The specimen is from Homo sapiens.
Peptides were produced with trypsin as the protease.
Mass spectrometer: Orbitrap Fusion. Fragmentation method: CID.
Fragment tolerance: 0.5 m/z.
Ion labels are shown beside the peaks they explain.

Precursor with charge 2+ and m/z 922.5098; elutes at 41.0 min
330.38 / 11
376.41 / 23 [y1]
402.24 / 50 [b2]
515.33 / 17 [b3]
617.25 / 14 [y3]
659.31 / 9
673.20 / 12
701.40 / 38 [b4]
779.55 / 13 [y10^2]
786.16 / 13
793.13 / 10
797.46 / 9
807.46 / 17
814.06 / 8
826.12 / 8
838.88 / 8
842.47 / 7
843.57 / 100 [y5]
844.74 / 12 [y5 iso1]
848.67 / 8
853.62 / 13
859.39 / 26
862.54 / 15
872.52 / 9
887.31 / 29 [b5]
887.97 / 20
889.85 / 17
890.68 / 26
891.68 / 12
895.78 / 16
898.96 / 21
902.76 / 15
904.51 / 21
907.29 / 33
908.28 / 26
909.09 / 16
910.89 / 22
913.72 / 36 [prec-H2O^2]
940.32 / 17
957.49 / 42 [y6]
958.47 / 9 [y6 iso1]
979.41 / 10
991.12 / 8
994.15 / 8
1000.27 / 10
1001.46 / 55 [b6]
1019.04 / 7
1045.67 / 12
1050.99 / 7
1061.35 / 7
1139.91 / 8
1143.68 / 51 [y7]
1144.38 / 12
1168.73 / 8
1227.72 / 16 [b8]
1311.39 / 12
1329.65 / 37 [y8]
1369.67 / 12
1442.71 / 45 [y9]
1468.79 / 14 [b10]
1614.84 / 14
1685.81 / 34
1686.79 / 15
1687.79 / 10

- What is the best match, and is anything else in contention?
  * (+229.16)-GDIWWNPEQLK(+229.16)	confident

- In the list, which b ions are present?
  b2, b3, b4, b5, b6, b8 and b10.